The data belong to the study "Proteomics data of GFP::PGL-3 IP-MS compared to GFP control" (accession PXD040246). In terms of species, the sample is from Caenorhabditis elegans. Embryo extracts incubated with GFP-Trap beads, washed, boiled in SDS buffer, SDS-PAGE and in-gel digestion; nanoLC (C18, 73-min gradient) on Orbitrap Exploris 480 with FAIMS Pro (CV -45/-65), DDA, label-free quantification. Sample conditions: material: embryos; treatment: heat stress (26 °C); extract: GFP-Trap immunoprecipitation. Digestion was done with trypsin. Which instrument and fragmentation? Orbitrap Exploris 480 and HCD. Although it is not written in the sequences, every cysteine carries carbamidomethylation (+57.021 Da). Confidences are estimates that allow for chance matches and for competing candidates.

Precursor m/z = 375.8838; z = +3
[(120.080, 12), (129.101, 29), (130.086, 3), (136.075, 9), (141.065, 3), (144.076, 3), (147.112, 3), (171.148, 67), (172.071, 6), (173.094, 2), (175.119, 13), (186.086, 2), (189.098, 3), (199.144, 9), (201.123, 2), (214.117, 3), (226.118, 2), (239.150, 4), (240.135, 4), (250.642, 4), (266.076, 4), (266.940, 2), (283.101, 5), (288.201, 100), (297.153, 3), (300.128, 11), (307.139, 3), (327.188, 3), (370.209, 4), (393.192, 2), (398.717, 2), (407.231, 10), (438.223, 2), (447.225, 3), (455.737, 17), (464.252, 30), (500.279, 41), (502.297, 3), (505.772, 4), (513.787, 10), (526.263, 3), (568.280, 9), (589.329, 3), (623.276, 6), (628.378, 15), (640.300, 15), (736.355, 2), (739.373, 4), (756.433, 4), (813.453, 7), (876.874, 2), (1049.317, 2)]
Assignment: VVNGQKPDIR
Conf.: confident, 99%
Intensity explained: 69% | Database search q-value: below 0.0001 | Source protein: Acetyl-CoA carboxylase (pod-2, H2L0M0) | Organism: Caenorhabditis elegans | Observed mass: 1124.630 Da | Order taken from the database: P7-D8
Assigned peaks: [(288.20, "y2"), (171.15, "a2"), (500.28, "y4"), (464.25, "y8++"), (455.74, "y8-NH3++"), (628.38, "y5"), (175.12, "y1"), (300.13, "NGQ internal"), (407.23, "y7++"), (513.79, "y9++"), (199.14, "b2"), (813.45, "y7"), (172.07, "NG internal"), (370.21, "b4"), (250.64, "y4++"), (756.43, "y6"), (214.12, "VN internal"), (144.08, "NG-CO internal"), (186.09, "GQ internal"), (398.72, "y7-NH3++")]